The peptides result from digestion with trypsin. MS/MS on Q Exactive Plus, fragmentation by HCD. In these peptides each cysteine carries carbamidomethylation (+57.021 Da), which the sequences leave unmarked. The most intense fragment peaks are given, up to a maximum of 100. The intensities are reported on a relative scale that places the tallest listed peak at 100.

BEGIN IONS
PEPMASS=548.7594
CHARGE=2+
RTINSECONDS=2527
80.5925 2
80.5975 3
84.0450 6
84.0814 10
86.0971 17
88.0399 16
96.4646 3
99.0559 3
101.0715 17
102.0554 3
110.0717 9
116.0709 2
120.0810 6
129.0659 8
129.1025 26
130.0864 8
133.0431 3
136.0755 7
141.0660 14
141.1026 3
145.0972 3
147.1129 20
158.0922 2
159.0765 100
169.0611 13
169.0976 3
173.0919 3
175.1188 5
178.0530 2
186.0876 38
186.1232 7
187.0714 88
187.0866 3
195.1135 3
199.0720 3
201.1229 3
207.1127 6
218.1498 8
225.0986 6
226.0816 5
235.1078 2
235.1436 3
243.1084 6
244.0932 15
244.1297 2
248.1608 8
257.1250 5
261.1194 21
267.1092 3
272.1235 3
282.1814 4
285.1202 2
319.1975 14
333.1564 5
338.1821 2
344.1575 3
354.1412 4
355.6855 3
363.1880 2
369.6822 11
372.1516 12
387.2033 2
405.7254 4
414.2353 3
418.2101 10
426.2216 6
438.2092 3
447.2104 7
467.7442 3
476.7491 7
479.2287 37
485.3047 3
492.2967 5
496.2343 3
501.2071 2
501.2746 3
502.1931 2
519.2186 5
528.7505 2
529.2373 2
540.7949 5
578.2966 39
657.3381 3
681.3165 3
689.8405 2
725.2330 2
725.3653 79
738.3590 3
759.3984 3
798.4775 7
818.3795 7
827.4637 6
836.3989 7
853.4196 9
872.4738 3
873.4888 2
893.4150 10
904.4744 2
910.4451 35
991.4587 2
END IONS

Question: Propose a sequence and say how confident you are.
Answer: DAGQFVCTAK - confident

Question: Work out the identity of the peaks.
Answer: 159.0765 is a2, 187.0714 is b2, 725.3653 is y6, 578.2966 is y5, 186.0876 is internal GQ, 479.2287 is y4, 910.4451 is y8, 129.1025 is y1-H2O, 147.1129 is y1, 101.0715 is Imm-Q, 88.0399 is a1, 244.0932 is b3, 319.1975 is y3, 169.0611 is b2-H2O, 372.1516 is b4, 84.0814 is Imm-K-NH3, 893.4150 is y8-NH3, 418.2101 is y7-H2O 2+, 853.4196 is y7, 130.0864 is y1-NH3, 218.1498 is y2, 129.0659 is internal AG, 836.3989 is y7-NH3, 447.2104 is y8-NH3 2+, 120.0810 is Imm-F, 84.0450 is Imm-Q-NH3, 226.0816 is b3-H2O, 257.1250 is internal AGQ, 333.1564 is internal GQF, 519.2186 is b5, 354.1412 is b4-H2O, 201.1229 is y2-NH3, 133.0431 is Imm-C(cam), 344.1575 is a4, 145.0972 is internal TA-CO, 173.0919 is internal TA, 158.0922 is internal GQ-CO, 502.1931 is b5-NH3, 363.1880 is y6 2+, 501.2071 is b5-H2O

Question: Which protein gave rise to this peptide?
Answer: Cysteine-rich protein 1 (WBGene00109159, A0A2A6BJR6, Pristionchus pacificus), residues 617 to 626.

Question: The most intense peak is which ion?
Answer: m/z 159.0765 represents a2, namely the first 2 residues (DA), charge 1+, minus CO.

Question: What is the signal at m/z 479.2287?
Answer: Ion: y4. m/z: 479.2287. Corresponds to the last 4 residues (CTAK), charge 1+.